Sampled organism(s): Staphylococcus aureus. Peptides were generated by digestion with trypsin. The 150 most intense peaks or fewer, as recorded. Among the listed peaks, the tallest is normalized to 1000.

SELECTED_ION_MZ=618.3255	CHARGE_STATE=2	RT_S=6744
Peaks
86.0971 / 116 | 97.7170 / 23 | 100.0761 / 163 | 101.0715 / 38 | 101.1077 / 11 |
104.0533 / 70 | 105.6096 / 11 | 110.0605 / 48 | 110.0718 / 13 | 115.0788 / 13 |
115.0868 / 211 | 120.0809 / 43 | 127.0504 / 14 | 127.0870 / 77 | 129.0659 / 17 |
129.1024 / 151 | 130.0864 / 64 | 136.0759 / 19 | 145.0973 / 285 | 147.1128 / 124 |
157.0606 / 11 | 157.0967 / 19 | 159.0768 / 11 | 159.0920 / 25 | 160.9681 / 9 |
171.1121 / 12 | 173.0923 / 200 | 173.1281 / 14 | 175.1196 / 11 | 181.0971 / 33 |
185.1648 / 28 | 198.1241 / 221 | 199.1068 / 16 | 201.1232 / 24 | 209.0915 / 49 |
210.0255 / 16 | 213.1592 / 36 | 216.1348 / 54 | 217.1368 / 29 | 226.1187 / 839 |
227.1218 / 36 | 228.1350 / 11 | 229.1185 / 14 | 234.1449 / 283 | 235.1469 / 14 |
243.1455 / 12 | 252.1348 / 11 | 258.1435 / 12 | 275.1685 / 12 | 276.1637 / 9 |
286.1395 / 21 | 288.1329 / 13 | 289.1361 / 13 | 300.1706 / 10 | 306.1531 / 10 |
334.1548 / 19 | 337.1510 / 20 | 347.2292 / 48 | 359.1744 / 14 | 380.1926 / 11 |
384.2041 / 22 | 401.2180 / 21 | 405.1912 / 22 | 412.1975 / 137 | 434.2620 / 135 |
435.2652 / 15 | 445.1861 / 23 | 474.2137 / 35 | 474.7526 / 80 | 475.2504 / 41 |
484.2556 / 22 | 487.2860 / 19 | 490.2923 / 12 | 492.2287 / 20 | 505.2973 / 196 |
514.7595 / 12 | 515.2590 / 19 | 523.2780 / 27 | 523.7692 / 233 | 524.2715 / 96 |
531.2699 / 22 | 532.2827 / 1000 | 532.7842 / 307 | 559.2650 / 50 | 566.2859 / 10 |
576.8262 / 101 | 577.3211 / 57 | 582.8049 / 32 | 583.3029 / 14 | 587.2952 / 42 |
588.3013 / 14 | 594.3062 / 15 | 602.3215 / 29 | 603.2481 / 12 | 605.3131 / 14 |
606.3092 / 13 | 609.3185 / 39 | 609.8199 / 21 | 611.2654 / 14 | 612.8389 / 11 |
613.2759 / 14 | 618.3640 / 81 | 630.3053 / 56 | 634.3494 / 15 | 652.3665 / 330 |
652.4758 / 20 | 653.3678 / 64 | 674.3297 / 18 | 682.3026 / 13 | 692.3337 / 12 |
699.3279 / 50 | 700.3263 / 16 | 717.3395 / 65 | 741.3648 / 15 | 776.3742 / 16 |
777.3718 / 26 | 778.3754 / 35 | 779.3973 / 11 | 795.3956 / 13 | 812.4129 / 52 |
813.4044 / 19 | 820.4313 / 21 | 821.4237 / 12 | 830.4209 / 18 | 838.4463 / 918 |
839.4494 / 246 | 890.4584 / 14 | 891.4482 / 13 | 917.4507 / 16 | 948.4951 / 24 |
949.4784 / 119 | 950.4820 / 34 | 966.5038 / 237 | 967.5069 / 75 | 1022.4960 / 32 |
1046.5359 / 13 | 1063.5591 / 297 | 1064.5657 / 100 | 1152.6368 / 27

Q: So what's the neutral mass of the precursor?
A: 1234.636 Da, found by subtracting 1.00728 from the m/z and multiplying the difference by 2.

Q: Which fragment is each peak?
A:
mz,ion
147.11,y1+
234.14,y2+
347.23,y3+
434.26,y4+
505.30,y5+
652.37,y6+
838.45,y7+
966.50,y8+
1063.56,y9+
532.28,y9++
582.80,y10++
173.09,b2+
129.10,y1-H2O+
130.09,y1-NH3+
216.13,y2-H2O+
487.29,y5-H2O+
820.43,y7-H2O+
821.42,y7-NH3+
948.50,y8-H2O+
949.48,y8-NH3+
474.75,y8-H2O++
1046.54,y9-NH3+
523.28,y9-H2O++
523.77,y9-NH3++
252.13,b3-H2O+
380.19,b4-H2O+
145.10,a2+
609.32,prec-H2O++
159.08,int AS
171.11,int TP-CO
173.13,int SI-CO
181.10,int TP-H2O
198.12,int PQ-CO
199.11,int TP
201.12,int SI
226.12,int PQ
334.15,int WF
405.19,int WFA
412.20,int PQW
559.27,int PQWF
630.31,int PQWFA
717.34,int PQWFAS
86.10,imm. L/I
101.07,imm. Q
101.11,imm. K
120.08,imm. F
159.09,imm. W
227.12,int PQ iso1
235.15,y2+ iso1
435.27,y4+ iso1
475.25,y8-H2O++ iso1
524.27,y9-NH3++ iso1
532.78,y9++ iso1
583.30,y10++ iso1
609.82,prec-H2O++ iso1
653.37,y6+ iso1
839.45,y7+ iso1
950.48,y8-NH3+ iso1
967.51,y8+ iso1
1064.57,y9+ iso1

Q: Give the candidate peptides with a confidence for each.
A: ATPQWFASISK, 99%

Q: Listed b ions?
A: b2.

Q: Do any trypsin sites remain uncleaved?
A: None present.